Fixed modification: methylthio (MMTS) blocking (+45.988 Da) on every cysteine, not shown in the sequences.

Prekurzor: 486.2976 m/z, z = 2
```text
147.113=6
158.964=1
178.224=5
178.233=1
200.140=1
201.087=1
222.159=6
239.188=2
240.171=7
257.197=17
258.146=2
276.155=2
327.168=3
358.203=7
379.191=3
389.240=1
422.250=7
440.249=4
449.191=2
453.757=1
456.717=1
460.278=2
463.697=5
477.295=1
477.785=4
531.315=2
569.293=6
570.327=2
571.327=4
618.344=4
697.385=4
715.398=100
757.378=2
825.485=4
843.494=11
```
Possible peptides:
* KKPSAALEK (99%)
PTMs: none
Theoretical neutral mass: 970.5811 Da
Explained intensity: 85%
Source protein: CXXC-type zinc finger protein 5 (Cxxc5, Q91WA4)
Precursor neutral mass: 970.581 Da
Residues whose order the peaks leave open: none
Annotated peaks:
```text
147.113=6 y1
158.964=1 ?
178.224=5 ?
178.233=1 ?
200.140=1 ?
201.087=1 ?
222.159=6 ?
239.188=2 b2-H2O
240.171=7 b2-NH3
257.197=17 b2
258.146=2 y2-H2O
276.155=2 y2
327.168=3 internal-PSAA
358.203=7 y7++
379.191=3 ?
389.240=1 y3
422.250=7 y8++
440.249=4 internal-PSAAL
449.191=2 ?
453.757=1 ?
456.717=1 ?
460.278=2 y4
463.697=5 ?
477.295=1 parent-H2O++
477.785=4 parent-NH3++
531.315=2 y5
569.293=6 internal-PSAALE
570.327=2 ?
571.327=4 ?
618.344=4 y6
697.385=4 y7-H2O
715.398=100 y7
757.378=2 ?
825.485=4 b8
843.494=11 y8
```

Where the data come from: The sample derives from Mus musculus. The study asks how Fgf/Erk signalling inhibition in mouse trophoblast stem cells turns the repressor Erf into a partner of the NCoR1/2 co-repressor complex to drive differentiation. Flag-tagged Erf or Tbl1x was pulled down from nuclear extracts of PD0325901-treated cells and interactors were identified by mass spectrometry. These two runs are Tbl1x-3xFlag pull-downs after PD treatment. Sample conditions: strain: TSGFP trophoblast stem cell line; material: trophoblast stem cells; genotype: Tbl1x-3xFlag overexpression; treatment: PD0325901; dose: 3 µM; extract: anti-FLAG co-immunoprecipitation of nuclear extract, on-bead digest; method: Orbitrap Fusion Lumos. Digested with trypsin. Spectra were acquired by HCD fragmentation.